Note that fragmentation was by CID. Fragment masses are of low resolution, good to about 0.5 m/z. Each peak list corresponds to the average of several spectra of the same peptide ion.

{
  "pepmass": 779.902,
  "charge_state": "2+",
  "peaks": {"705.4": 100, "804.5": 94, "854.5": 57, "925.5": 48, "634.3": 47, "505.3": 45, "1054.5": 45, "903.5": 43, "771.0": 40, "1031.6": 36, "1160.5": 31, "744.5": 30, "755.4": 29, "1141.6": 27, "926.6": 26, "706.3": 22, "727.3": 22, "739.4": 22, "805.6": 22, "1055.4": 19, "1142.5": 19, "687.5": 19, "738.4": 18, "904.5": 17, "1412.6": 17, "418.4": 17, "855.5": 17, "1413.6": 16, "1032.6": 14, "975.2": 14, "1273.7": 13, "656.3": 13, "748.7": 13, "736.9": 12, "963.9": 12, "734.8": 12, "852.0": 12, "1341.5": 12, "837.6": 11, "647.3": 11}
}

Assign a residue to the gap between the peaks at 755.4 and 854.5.
The difference is 99.1, which corresponds to valine (V), residue mass 99.1.

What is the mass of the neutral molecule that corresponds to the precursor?
1557.789 Da. Working: subtract the proton mass 1.00728 from the m/z, then multiply by 2.

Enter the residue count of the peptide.
15 residues in total.

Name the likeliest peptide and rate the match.
#1 GEVLEQVVAESEAAK [99%]

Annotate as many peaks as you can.
418.4 = y4, 505.3 = y5, 634.3 = y6, 656.3 = b6, 705.4 = y7, 706.3 = y7 M+1, 738.4 = b7-NH3, 755.4 = b7, 771.0 = prec-H2O^2, 804.5 = y8, 805.6 = y8 M+1, 854.5 = b8, 855.5 = b8 M+1, 903.5 = y9, 904.5 = y9 M+1, 925.5 = b9, 926.6 = b9 M+1, 1031.6 = y10, 1032.6 = y10 M+1, 1054.5 = b10, 1055.4 = b10 M+1, 1141.6 = b11, 1142.5 = b11 M+1, 1160.5 = y11, 1273.7 = y12, 1412.6 = b14, 1413.6 = b14 M+1

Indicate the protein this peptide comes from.
Uncharacterized calcium-binding protein C800.10c (SPBC800.10c, Q9HGL2), residues 593 to 607.

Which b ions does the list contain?
b6, b7, b8, b9, b10, b11 and b14.

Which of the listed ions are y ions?
y4, y5, y6, y7, y8, y9, y10, y11 and y12.